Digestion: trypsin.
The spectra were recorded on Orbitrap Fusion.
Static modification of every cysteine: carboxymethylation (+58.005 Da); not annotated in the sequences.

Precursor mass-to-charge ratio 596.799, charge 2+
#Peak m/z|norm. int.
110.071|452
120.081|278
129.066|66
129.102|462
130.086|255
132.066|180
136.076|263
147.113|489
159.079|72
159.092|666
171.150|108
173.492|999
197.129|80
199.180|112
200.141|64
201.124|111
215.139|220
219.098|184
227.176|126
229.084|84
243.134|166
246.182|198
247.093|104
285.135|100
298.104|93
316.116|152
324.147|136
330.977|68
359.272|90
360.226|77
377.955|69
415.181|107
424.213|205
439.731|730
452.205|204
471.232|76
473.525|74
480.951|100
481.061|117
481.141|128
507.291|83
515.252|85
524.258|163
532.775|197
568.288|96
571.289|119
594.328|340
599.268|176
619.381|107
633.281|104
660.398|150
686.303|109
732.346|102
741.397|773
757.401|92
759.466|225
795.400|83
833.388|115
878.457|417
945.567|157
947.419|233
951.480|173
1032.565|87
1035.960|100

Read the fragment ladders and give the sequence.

The 2+ precursor ion, m/z 596.799, has neutral mass 1191.583 Da.

y ions read from the C-terminal end; the starting point is water plus a proton (19.018):
y1 147.113: +128.095 = K
y2 246.182: +99.069 = V
y3 360.226: +114.044 = N
y4 507.291: +147.065 = F
y5 594.328: +87.037 = S
y6 741.397: +147.069 = F
y7 878.457: +137.060 = H
From the final y ion to the full peptide (MH+): 314.13 = a mass that would fit Q + W

With a proton (1.007) as the starting point, the b ladder from the N-terminus reads:
b ion 129.066: +128.059 = a mass that would fit Q, or A + G
b ion 452.205: +323.139 = a mass that would fit H + W
b ion 599.268: +147.063 = F
b ion 686.303: +87.035 = S
b ion 833.388: +147.085 = F
b ion 947.419: +114.031 = N
Whole peptide (MH+, less water) minus the last b ion: 227.16 = a mass that would fit K + V

Between the cleavages of b 129.066 and y 878.457, by the precursor mass: 186.07 = W

Putting the steps together: <gap 128.059>WHFSFNVK. This is not a full sequence.

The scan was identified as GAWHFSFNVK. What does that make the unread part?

128.059: GA, 128.059 by calculation
Whole peptide: calculated 1191.583 Da, measured 1191.583.

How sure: 99%
Ion assignments:
147.113 → y(1) +K
246.182 → y(2) +V
360.226 → y(3) +N
507.291 → y(4) +F
594.328 → y(5) +S
741.397 → y(6) +F
878.457 → y(7) +H
439.731 → y(7) 2+
532.775 → y(8) 2+ +W
568.288 → y(9) 2+ +A
129.066 → b(2) +GA
452.205 → b(4) +WH
599.268 → b(5) +F
686.303 → b(6) +S
833.388 → b(7) +F
947.419 → b(8) +N
129.102 → y(1)-H2O
130.086 → y(1)-NH3
524.258 → y(8)-NH3 2+
424.213 → a(4)
285.135 → internal HF
324.147 → internal WH
110.071 → imm(H)
120.081 → imm(F)
159.092 → imm(W)